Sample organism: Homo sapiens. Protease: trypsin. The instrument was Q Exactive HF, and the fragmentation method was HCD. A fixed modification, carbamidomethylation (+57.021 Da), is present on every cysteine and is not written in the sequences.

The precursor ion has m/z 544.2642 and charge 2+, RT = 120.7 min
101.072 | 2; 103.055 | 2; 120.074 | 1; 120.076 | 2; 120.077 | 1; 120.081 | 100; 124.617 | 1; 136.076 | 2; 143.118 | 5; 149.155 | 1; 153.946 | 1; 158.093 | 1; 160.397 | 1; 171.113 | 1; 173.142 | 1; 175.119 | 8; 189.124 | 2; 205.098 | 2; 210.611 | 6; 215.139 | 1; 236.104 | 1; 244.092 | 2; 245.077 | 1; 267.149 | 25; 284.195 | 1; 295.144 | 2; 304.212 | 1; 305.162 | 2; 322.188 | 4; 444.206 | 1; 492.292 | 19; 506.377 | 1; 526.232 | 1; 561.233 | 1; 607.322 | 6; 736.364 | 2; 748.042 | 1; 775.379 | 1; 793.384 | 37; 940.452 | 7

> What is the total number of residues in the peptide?
Residues: 9.

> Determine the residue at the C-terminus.
Arginine, symbol R.

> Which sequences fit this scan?
FFGEDGIFR, 0.99

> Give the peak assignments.
imm. F	120.081
y7	793.384
a2	267.149
y4	492.292
y1	175.119
y8	940.452
y5	607.322
GI-CO internal	143.118
y2	322.188
b2	295.144
y2-NH3	305.162
y6	736.364
FG internal	205.098
ED internal	245.077
y1-NH3	158.093
y7-H2O	775.379
GI internal	171.113

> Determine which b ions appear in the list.
b2.

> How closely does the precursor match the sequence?
The error is +0.4 ppm relative to the theoretical m/z of 544.2640.

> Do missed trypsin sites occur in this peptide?
It has none.

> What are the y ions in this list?
y1, y2, y4, y5, y6, y7 and y8.